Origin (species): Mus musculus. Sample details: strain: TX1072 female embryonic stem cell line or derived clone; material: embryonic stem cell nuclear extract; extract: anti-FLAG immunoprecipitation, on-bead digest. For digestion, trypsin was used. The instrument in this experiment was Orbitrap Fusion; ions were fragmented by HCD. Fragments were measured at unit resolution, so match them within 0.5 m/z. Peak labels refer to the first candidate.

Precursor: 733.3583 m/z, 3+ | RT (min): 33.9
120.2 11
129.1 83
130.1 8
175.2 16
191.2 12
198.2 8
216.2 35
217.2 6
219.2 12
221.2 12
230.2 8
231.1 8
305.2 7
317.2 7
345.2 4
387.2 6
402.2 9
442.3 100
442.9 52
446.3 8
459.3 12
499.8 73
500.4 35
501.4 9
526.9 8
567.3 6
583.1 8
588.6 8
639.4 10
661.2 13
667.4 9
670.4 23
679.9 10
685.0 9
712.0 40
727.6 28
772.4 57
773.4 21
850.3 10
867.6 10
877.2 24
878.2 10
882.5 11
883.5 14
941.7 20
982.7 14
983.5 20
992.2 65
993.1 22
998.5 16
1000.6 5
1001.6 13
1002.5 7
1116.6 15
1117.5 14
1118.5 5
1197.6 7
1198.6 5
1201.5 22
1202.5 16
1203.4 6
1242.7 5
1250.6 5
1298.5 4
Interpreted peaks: y3 at 305.2, y4 at 402.2, y5 at 459.3, y6 at 588.6, y8 at 772.4, y10 at 1001.6, y11 at 1116.6, y16 2+ at 877.2, y17 2+ at 941.7, y18 2+ at 992.2, b2 at 216.2, b3 at 317.2, b4 at 446.3, b10 at 1197.6, b11 at 1298.5, b19 3+ at 685.0, y1-H2O at 129.1, y5-NH3 at 442.3, y9-H2O at 882.5, y9-NH3 at 883.5, b2-H2O at 198.2, p-H2O 3+ at 727.6, immonium F at 120.2, y8 iso1 at 773.4, y10 iso1 at 1002.5, b10 iso1 at 1198.6
Putative IDs: {"SKTEFDFNIDTKPSEGPGTK": "99%"}
Mods: none; Formula: C96H148N24O35; Precursor mass error: -0.4 ppm; Cleavages seen: 12 of 19; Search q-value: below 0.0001; From protein: Cyclin-dependent kinase-like 5 (Cdkl5, Q3UTQ8); Residues: 413-432; Taxon: Mus musculus; Precursor neutral mass: 2197.053 Da; Residues whose order the peaks leave open: S1-K2, F5-I9, P13-S14, G18-T19